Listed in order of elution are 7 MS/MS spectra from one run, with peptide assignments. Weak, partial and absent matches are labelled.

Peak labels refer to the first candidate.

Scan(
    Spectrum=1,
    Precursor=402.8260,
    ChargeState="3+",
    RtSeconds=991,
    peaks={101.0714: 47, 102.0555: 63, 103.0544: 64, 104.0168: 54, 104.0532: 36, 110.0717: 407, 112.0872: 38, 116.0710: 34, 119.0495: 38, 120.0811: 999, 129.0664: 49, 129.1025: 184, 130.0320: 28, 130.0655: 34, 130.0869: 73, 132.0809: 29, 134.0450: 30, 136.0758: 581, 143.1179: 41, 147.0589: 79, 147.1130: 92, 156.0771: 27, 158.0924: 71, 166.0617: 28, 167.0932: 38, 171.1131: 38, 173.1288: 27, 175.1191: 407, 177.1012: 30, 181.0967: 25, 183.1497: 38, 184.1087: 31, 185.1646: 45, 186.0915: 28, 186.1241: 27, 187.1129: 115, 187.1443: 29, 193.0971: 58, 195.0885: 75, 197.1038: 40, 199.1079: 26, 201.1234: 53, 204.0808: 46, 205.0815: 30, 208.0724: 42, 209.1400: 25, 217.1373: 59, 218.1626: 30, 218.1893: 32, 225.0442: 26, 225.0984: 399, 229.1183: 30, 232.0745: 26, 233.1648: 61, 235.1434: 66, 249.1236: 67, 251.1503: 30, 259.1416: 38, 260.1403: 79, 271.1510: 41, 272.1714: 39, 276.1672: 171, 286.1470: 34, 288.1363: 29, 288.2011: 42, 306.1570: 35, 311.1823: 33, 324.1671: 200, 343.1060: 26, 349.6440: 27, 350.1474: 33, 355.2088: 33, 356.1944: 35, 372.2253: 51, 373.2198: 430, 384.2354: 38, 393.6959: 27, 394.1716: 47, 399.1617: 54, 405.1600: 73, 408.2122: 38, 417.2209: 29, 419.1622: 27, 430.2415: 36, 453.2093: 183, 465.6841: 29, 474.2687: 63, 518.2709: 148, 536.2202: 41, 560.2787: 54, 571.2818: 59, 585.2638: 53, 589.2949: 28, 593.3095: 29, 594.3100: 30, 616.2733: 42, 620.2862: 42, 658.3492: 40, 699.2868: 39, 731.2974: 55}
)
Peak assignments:
134.0450	y1 +D
205.0815	y2 +A
399.1617	y4 +GH
536.2202	y5 +H
699.2868	y6 +Y
350.1474	y6 2+
465.6841	y8 2+ +GC[+71.0371]
249.1236	a2
102.0555	imm E
110.0717	imm H
120.0811	imm F
136.0758	imm Y
Possible sequences:
1. FEGC[+71.0371]YHGHAD: 45%

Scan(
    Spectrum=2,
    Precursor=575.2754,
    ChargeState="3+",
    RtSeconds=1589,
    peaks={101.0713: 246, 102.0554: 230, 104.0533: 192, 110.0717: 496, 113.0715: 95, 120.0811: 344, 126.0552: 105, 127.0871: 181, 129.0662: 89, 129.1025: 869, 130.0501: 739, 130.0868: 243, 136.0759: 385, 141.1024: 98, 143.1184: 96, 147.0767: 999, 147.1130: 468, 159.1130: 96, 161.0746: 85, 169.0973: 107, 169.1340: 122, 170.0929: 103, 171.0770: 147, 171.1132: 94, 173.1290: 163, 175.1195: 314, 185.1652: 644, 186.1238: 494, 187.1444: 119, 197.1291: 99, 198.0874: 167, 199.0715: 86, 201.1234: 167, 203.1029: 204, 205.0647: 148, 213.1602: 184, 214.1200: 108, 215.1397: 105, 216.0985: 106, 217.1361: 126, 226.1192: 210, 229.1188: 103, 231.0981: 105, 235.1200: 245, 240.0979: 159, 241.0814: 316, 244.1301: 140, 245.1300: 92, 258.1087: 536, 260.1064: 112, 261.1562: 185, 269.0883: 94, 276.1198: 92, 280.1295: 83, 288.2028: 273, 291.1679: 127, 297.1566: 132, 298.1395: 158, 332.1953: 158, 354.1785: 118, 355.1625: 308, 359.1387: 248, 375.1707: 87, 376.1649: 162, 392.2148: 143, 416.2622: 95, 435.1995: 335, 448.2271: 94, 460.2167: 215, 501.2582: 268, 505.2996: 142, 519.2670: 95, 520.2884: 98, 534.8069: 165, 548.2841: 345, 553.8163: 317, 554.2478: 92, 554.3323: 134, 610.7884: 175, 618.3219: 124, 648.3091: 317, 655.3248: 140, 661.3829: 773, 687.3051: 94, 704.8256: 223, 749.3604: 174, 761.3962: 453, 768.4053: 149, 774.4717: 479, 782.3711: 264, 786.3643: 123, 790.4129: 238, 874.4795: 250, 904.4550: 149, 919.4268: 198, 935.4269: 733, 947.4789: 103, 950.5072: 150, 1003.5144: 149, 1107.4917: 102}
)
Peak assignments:
147.1130	y1 +K
261.1562	y2 +N
332.1953	y3 +A
782.3711	y7
919.4268	y8 +H
460.2167	y8 2+
1107.4917	y10 +GM
554.2478	y10 2+
610.7884	y11 2+ +L
704.8256	y13 2+ +GM
216.0985	b2 +QS
129.1025	y1-H2O
130.0868	y1-NH3
244.1301	y2-NH3
198.0874	b2-H2O
199.0715	b2-NH3
297.1566	b3-H2O
298.1395	b3-NH3
354.1785	b4-H2O
355.1625	b4-NH3
655.3248	b7-H2O
786.3643	b8-H2O
687.3051	b13-H2O 2+
101.0713	a1
375.1707	internal SVGM
102.0554	imm E
104.0533	imm M
110.0717	imm H
136.0759	imm Y
Possible sequences:
1. QSVGMLGMHGTYEANK at M+1: 99%

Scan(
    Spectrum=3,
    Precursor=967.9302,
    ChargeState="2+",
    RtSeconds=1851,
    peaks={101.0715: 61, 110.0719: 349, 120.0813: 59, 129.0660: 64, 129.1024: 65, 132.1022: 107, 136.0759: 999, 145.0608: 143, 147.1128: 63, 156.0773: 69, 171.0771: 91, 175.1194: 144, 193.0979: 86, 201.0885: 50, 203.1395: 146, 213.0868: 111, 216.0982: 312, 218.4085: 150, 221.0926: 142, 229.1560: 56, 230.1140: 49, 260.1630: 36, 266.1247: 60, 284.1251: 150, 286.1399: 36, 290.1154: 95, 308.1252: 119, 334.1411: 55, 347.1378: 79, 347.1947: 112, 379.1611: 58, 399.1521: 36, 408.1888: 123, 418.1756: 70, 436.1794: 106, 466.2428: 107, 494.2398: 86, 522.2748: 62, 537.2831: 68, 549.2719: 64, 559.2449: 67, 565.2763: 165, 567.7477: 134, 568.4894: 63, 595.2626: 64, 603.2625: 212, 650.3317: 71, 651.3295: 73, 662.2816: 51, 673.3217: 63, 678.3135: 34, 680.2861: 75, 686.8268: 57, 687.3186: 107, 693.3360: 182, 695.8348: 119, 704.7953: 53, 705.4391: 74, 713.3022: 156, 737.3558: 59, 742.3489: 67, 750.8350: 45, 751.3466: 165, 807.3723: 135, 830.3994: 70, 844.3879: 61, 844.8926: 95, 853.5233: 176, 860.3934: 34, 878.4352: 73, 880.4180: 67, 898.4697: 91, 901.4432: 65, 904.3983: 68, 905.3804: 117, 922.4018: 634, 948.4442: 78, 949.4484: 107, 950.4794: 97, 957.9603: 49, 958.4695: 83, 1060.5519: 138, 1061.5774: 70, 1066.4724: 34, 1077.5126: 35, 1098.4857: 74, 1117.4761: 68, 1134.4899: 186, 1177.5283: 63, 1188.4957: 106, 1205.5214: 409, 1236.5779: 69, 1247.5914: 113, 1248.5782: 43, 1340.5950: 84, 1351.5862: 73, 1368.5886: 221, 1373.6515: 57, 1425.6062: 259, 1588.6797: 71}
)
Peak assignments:
132.1022	y1 +L
203.1395	y2 +A
260.1630	y3 +G
347.1947	y4 +S
494.2398	b4
565.2763	b5 +A
693.3360	b6 +Q
807.3723	b7 +N
922.4018	b8 +D
1134.4899	b10 +PD
567.7477	b10 2+
1205.5214	b11 +A
603.2625	b11 2+
1368.5886	b12 +Y
1425.6062	b13 +G
713.3022	b13 2+
1588.6797	b14 +Y
549.2719	y6-H2O
904.3983	b8-H2O
905.3804	b8-NH3
1117.4761	b10-NH3
559.2449	b10-NH3 2+
1188.4957	b11-NH3
1351.5862	b12-NH3
704.7953	b13-NH3 2+
466.2428	a4
537.2831	a5
1177.5283	a11
1340.5950	a12
129.0660	internal GA
145.0608	internal SG
193.0979	internal YG-CO
213.0868	internal DP
216.0982	internal SGA
221.0926	internal YG
284.1251	internal PDA
290.1154	internal GYS-H2O
308.1252	internal GYS
379.1611	internal YSGA
399.1521	internal DPDA
101.0715	imm Q
110.0719	imm H
136.0759	imm Y
Possible sequences:
1. LENHAQNDPDAYGYSGAL: 99%

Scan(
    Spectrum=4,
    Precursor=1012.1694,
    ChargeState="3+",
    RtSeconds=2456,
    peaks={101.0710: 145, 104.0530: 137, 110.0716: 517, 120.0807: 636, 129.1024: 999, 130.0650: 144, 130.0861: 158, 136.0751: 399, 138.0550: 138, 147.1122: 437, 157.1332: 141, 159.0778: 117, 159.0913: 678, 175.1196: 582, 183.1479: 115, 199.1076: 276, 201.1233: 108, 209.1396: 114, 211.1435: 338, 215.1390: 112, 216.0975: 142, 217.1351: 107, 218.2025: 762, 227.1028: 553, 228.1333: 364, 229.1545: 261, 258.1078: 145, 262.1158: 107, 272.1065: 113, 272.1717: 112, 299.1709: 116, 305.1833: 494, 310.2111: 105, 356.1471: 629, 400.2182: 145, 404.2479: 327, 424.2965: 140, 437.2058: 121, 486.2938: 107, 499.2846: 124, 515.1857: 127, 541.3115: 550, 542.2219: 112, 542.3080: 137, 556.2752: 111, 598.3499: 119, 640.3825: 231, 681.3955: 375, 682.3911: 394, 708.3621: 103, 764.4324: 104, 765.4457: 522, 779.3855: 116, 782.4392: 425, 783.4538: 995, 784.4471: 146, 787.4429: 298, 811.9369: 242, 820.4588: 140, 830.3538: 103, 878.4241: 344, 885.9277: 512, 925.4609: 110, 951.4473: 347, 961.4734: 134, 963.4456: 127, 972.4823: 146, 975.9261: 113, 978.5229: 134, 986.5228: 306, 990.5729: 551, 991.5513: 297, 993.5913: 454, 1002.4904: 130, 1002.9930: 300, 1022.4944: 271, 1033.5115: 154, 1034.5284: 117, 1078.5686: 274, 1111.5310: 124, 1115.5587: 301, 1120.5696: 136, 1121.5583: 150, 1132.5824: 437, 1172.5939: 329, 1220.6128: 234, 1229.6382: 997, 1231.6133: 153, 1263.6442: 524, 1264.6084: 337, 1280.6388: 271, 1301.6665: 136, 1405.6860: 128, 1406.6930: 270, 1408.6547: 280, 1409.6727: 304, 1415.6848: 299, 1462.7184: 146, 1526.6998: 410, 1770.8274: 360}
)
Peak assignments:
147.1122	y1 +K
305.1833	y3 +SA
404.2479	y4 +V
541.3115	y5 +H
640.3825	y6 +V
787.4429	y7 +F
986.5228	y9 +AQ
1172.5939	y11 +GE
1229.6382	y12 +G
1415.6848	y13 +W
708.3621	y13 2+
1770.8274	y16 +PEE
885.9277	y16 2+
951.4473	y17 2+ +M
598.3499	b5
1033.5115	b9
1132.5824	b10 +V
1263.6442	b11 +M
1408.6547	b25 2+
129.1024	y1-H2O
130.0861	y1-NH3
201.1233	y2-NH3
211.1435	b2-NH3
1115.5587	b10-NH3
258.1078	internal GEA
499.2846	internal KQEL
542.2219	internal PEEW
101.0710	imm Q
104.0530	imm M
110.0716	imm H
120.0807	imm F
136.0751	imm Y
159.0913	imm W
Possible sequences:
1. VKQELSQYGVMPEEWGGEAQFVHVSAK at M+1: 99%

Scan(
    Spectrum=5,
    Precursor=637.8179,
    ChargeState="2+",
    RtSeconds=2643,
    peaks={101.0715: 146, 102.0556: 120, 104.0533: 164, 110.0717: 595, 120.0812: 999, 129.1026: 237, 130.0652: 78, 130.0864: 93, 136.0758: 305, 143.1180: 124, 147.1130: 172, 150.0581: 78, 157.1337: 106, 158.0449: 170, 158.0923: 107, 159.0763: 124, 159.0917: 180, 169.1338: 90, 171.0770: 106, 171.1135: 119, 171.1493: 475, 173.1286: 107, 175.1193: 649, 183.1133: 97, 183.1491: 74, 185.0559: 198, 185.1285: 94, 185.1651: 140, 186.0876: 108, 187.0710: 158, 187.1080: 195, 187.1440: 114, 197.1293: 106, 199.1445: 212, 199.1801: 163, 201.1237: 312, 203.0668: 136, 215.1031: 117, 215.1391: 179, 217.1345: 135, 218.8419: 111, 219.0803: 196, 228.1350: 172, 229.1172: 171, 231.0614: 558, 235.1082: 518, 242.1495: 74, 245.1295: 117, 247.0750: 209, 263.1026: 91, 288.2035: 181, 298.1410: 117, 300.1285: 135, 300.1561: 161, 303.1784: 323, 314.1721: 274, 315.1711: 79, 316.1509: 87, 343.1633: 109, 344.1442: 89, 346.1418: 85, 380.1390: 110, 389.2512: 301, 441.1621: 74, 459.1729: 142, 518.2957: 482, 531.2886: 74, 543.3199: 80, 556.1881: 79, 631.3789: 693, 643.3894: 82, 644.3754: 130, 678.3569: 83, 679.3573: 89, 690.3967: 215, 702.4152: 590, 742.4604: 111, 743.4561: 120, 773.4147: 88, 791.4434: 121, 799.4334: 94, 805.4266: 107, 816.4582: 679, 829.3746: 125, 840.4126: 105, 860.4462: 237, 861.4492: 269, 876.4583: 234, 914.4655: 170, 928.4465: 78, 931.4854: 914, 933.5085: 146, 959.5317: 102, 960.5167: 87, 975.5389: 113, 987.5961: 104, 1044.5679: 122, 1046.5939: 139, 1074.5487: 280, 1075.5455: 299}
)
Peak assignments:
175.1193	y1 +R
288.2035	y2 +L
389.2512	y3 +T
518.2957	y4 +E
631.3789	y5 +L
702.4152	y6 +A
816.4582	y7 +N
931.4854	y8 +D
1044.5679	y9 +L
231.0614	b2 +N[+0.9840]D
344.1442	b3 +L
459.1729	b4 +D
158.0923	y1-NH3
799.4334	y7-NH3
914.4655	y8-NH3
441.1621	b4-H2O
556.1881	b5-NH3
203.0668	a2
316.1509	a3
314.1721	internal ALE
343.1633	internal LDN
102.0556	imm E
Possible sequences:
1. N[+0.9840]DLDNALETLR: 98%

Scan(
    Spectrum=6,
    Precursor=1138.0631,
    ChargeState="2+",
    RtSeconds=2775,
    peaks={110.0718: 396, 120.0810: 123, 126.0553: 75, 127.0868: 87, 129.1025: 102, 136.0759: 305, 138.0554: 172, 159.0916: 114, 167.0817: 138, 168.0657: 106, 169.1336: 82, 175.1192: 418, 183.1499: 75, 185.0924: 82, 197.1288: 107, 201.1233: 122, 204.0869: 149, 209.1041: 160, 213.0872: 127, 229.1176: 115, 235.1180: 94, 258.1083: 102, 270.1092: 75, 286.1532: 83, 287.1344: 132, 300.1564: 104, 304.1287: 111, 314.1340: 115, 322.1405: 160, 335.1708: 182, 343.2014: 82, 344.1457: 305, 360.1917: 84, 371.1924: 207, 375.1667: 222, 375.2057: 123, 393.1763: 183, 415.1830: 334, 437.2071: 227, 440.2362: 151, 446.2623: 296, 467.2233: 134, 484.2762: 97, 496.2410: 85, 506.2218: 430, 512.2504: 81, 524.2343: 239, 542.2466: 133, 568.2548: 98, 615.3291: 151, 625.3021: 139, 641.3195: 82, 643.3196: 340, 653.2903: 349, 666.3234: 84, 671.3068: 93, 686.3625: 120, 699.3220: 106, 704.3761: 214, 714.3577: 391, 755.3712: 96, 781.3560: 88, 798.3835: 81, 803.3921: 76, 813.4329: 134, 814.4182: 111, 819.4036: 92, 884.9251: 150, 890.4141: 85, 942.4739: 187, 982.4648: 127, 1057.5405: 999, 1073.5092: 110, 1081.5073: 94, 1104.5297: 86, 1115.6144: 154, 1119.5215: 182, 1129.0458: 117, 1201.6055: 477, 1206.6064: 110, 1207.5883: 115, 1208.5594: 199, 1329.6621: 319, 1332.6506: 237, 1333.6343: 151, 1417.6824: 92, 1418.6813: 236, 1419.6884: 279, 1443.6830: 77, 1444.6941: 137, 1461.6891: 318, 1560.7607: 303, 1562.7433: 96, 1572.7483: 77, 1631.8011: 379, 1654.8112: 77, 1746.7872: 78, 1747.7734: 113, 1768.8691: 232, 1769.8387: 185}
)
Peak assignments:
175.1192	y1 +R
375.2057	y3 +AE
803.3921	y7
890.4141	y8 +S
1201.6055	y11 +PLT
1332.6506	y12 +M
1461.6891	y13 +E
1560.7607	y14 +V
1631.8011	y15 +A
1768.8691	y16 +H
884.9251	y16 2+
322.1405	b3 +GYT
393.1763	b4 +A
643.3196	b6 +IH
714.3577	b7 +A
813.4329	b8 +V
942.4739	b9 +E
1073.5092	b10 +M
286.1532	y2-H2O
287.1344	y2-NH3
1443.6830	y13-H2O
304.1287	b3-H2O
375.1667	b4-H2O
625.3021	b6-H2O
615.3291	a6
686.3625	a7
1129.0458	parent-NH3 2+
300.1564	internal AVE
110.0718	imm H
136.0759	imm Y
1444.6941	y13-H2O isotope
Possible sequences:
1. GYTAIHAVEMPLTSLAEDAER at M+1: 99%

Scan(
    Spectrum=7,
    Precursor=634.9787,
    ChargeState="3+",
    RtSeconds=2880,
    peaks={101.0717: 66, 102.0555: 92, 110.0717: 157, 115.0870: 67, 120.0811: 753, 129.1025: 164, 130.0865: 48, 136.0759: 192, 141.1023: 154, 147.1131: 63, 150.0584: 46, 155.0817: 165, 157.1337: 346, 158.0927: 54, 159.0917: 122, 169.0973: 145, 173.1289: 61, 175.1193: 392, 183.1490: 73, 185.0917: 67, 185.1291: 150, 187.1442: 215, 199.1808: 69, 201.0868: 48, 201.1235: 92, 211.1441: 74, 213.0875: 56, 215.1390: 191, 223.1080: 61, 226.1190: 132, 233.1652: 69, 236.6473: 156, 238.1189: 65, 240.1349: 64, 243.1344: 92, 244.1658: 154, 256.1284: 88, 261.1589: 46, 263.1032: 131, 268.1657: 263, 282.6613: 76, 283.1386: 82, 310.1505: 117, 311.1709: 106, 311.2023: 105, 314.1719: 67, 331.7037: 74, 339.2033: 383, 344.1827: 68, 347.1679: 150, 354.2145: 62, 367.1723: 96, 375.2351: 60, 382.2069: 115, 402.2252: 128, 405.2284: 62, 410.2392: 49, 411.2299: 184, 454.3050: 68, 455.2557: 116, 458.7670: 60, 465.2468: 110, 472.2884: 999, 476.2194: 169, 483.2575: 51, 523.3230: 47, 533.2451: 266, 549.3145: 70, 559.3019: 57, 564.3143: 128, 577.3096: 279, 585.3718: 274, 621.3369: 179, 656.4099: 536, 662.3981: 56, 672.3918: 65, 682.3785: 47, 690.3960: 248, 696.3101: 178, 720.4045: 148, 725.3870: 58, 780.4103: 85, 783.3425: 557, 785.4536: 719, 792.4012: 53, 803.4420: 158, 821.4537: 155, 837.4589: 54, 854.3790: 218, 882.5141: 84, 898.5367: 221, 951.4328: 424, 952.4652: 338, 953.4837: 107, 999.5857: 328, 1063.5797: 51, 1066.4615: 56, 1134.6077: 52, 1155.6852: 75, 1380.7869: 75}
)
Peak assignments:
175.1193	y1 +R
347.1679	y3 +GD
533.2451	y4 +W
696.3101	y5 +Y
783.3425	y6 +S
854.3790	y7 +A
951.4328	y8 +P
476.2194	y8 2+
1066.4615	y9 +D
310.1505	b3 +TAH
367.1723	b4 +G
577.3096	b6 +PI
690.3960	b7 +L
837.4589	b8 +F
158.0927	y1-NH3
155.0817	b2-H2O
559.3019	b6-H2O
549.3145	a6
662.3981	a7
238.1189	internal PAS-H2O
256.1284	internal PAS
268.1657	internal GPI
110.0717	imm H
120.0811	imm F
136.0759	imm Y
159.0917	imm W
Possible sequences:
1. TAHGPILFDPASYWGDR: 99%

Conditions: Enzymatic digestion was performed using trypsin. The experiment used Q Exactive as its mass spectrometer.